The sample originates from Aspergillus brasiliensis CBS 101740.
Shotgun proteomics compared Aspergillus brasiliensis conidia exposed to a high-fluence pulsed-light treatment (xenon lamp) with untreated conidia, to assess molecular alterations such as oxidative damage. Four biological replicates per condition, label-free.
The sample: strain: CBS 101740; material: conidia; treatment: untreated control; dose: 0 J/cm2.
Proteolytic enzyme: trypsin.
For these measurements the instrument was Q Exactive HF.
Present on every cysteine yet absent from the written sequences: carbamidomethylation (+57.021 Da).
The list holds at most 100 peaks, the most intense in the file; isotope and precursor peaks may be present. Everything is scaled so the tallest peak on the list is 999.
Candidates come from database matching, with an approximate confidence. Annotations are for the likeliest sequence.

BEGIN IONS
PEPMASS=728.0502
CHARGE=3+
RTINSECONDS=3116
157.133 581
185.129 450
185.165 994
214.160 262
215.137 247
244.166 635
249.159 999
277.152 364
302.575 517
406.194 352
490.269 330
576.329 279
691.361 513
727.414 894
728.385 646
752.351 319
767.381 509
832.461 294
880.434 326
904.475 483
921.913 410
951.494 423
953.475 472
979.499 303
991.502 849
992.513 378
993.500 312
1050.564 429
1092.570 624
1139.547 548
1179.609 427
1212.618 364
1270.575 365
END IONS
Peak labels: 576.329 y6; 691.361 y7 +D; 904.475 y10 +GGV; 991.502 y11 +S; 752.351 b7; 1092.570 b11; 185.165 a2; 992.513 y11 isotope
Possible identities: {"LVGETDHVLGAVSGGVDSTVAAK": 0.90}
Chemical formula: C93H156N26O34
Monoisotopic mass: 2181.1277 Da
Mass error: +0.5 ppm
Matched intensity: 28%
Bond coverage: 6 of 22
Taxon: Aspergillus brasiliensis
Observed mass: 2181.129 Da